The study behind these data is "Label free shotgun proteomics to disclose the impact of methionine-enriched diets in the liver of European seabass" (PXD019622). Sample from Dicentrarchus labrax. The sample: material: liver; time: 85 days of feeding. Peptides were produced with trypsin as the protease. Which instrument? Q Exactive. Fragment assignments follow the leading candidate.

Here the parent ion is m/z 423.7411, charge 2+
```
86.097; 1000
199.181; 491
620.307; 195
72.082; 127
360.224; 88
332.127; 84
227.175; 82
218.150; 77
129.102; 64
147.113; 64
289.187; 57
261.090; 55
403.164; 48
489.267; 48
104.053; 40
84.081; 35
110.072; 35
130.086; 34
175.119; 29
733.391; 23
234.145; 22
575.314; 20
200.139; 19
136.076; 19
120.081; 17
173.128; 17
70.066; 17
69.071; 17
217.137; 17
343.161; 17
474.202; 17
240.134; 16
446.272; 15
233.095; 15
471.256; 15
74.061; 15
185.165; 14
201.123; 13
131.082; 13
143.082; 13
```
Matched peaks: 147.113 y1+ +K; 218.150 y2+ +A; 289.187 y3+ +A; 360.224 y4+ +A; 489.267 y5+ +E; 620.307 y6+ +M; 733.391 y7+ +I; 227.175 b2+ +LI; 129.102 y1-H2O+; 130.086 y1-NH3+; 200.139 y2-H2O+; 201.123 y2-NH3+; 471.256 y5-H2O+; 199.181 a2+; 143.082 int AA; 233.095 int ME-CO; 261.090 int ME; 332.127 int MEA; 343.161 int EAAA; 403.164 int MEAA; 84.081 immonium K-NH3; 86.097 immonium L/I; 104.053 immonium M
Peptide call: LIMEAAAK
P(correct): 0.99
Modified residues: none; Chemical formula: C37H67N9O11S; Monoisotopic mass: 845.4681 Da; Matched intensity: 86%; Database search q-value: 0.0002; Protein: Aldehyde dehydrogenase family 3 member A2 (aldh3a2b, A0A8C4D9H3); Protein positions: 127-134; Precursor neutral mass: 845.468 Da